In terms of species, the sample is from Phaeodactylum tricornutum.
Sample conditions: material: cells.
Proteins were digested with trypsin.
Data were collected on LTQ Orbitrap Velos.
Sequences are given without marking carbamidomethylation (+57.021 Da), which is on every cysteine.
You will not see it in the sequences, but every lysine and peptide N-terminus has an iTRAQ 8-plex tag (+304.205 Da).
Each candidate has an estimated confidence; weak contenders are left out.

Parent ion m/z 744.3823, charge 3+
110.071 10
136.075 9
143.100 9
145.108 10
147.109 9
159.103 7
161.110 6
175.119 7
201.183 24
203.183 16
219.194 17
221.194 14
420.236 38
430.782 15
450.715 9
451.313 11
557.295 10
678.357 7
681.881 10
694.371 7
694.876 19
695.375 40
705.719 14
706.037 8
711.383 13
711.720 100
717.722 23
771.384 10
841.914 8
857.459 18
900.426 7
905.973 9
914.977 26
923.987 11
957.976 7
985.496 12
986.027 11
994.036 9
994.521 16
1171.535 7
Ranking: {"DHVDELMEIRAS(+79.97)K": "near certain"}
Molecular formula: C78[13C]14H156N25[15N]2O32PS
Calculated monoisotopic mass: 2230.1278 Da
Cleavages seen: 5 of 12
Taxon: Phaeodactylum tricornutum
Residues whose order the peaks leave open: V3-D4, L6-S12
Explained peaks: {"y1": 451.313, "b1": 420.236, "b2": 557.295, "b4": 771.384, "b5": 900.426, "b5++": 450.715, "y5-H3PO4++": 430.782, "y9-H3PO4++": 681.881, "y12-H3PO4++": 857.459, "b12-H3PO4++": 841.914, "prec-H3PO4+++": 711.720, "Imm-H": 110.071}